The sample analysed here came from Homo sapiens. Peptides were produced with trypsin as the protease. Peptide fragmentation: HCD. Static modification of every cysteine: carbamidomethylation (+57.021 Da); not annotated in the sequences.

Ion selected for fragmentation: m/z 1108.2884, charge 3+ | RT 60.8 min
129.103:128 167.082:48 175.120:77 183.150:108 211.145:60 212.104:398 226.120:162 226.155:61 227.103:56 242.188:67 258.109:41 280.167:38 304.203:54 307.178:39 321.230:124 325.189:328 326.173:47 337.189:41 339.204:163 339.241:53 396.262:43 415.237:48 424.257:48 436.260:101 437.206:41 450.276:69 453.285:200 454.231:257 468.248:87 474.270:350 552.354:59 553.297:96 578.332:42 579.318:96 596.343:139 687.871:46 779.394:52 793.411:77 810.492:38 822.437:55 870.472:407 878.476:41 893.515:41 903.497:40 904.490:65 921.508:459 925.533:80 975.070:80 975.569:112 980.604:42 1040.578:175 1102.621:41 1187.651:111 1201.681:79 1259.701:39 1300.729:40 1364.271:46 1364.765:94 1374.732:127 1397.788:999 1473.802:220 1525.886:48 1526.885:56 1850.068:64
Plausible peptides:
#1 KPIQEPEVPQIDVPNLKPIFGIPLADAVER	0.99
Modifications: none
Monoisotopic mass: 3321.8337 Da
Precursor error: +2.9 ppm
Share of listed intensity explained: 89%
Bond coverage: 16 of 29
Taxon: Homo sapiens
Residues whose order the peaks leave open: K1-P2, Q4-E5, P6-E7, P9-I11, P14-L16, G21-I22, P23-D26, A27-E29
Identified fragments: y1 175.120 | y4 474.270 | y8 870.472 | y10 1040.578 | y11 1187.651 | y12 1300.729 | y13 1397.788 | y14 1525.886 | y17 1850.068 | y17(2+) 925.533 | y18(2+) 975.070 | y22(2+) 1201.681 | y25(2+) 1364.271 | b2 226.155 | b3 339.241 | b5 596.343 | b7 822.437 | b8 921.508 | b11 1259.701 | b12 1374.732 | b12(2+) 687.871 | b13 1473.802 | b3-H2O 321.230 | b4-NH3 450.276 | b5-H2O 578.332 | b5-NH3 579.318 | b8-H2O 903.497 | b8-NH3 904.490 | a8 893.515 | parent-NH3(3+) 1102.621 | internal PI-CO 183.150 | internal PI 211.145 | internal PN 212.104 | internal PQ 226.120 | internal EP 227.103 | internal LK 242.188 | internal QE 258.109 | internal VPQ 325.189 | internal PEV 326.173 | internal PIQ 339.204 | internal PIFG 415.237 | internal VPNL 424.257 | internal PNLK 453.285 | internal EVPQ 454.231 | internal PIQE 468.248 | internal PQIDV 553.297 | y18(2+) 13C 975.569 | y25(2+) 13C 1364.765 | y14 13C 1526.885